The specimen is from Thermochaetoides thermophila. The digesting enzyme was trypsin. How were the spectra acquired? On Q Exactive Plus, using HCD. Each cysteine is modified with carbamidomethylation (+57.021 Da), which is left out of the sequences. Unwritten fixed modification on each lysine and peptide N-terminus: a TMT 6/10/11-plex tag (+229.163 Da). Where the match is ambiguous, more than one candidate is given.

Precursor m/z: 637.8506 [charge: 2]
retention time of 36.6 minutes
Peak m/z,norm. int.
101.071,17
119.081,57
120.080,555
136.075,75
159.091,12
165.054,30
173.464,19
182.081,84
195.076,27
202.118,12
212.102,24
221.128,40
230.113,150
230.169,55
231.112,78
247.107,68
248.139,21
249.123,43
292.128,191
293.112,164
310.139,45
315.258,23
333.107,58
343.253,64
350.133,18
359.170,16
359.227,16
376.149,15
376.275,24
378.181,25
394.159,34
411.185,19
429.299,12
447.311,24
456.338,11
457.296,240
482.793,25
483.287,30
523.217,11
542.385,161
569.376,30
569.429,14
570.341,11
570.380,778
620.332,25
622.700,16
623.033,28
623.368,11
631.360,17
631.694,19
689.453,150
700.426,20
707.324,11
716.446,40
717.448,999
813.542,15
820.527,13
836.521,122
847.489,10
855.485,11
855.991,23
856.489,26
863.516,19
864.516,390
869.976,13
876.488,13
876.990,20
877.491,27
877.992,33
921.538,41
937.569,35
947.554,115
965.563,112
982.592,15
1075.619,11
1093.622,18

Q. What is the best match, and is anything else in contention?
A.
1. LNLFFTQY (prob. 99%)

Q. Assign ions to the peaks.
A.
717.448 b4
570.380 b3
120.080 imm(F)
864.516 b5
457.296 b2
292.128 y2-H2O
293.112 y2-NH3
542.385 a3
230.113 internal-TQ
689.453 a4
836.521 a5
947.554 b6-H2O
965.563 b6
182.081 y1
231.112 internal-FT-H2O
136.075 imm(Y)
343.253 b1
230.169 whole tag
310.139 y2
249.123 internal-FT
221.128 internal-FT-CO
937.569 a6
394.159 y3-NH3
212.102 internal-TQ-H2O
315.258 a1
700.426 b4-NH3
411.185 y3
1093.622 b7
101.071 imm(Q)
429.299 a2
202.118 internal-TQ-CO
1075.619 b7-H2O
847.489 b5-NH3

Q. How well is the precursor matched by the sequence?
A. -3.4 ppm, based on a calculated m/z of 637.8528.

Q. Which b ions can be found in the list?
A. b1, b2, b3, b4, b5, b6 and b7.